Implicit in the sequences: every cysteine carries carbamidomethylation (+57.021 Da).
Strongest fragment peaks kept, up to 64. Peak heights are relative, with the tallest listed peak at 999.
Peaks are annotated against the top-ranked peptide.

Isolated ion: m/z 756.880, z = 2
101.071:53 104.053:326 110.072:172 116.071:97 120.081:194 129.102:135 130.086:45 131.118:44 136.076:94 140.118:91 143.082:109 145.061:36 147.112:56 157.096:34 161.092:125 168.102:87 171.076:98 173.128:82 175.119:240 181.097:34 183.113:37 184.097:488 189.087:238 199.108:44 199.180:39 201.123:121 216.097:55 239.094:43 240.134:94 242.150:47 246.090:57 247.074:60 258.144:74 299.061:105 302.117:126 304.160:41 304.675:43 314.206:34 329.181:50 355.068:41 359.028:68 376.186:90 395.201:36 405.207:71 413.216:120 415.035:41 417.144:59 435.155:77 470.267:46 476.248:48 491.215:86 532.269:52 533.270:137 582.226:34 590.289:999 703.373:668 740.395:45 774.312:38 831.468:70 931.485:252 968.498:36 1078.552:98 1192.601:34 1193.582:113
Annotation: immonium H 110.072, a2 173.128, b2-H2O 183.113, b2 201.123, b3-H2O 240.134, b3 258.144, b4 329.181, y4-H2O 395.201, y4 413.216, y8-NH3 2+ 476.248, y7 740.395, y8 968.498
Best match: ISGASEK[+100.0160]DIVHSGL (low)
Neutral mass: 1511.745 Da

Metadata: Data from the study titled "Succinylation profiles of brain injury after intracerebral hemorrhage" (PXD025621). The biological source of the sample is Mus musculus. Sample conditions: strain: C57BL/6; material: brain tissue; treatment: sham (saline injection); time: 3 days after surgery; extract: succinyllysine-enriched peptides. Digested with trypsin. The instrument was Q Exactive HF, and the fragmentation method was HCD.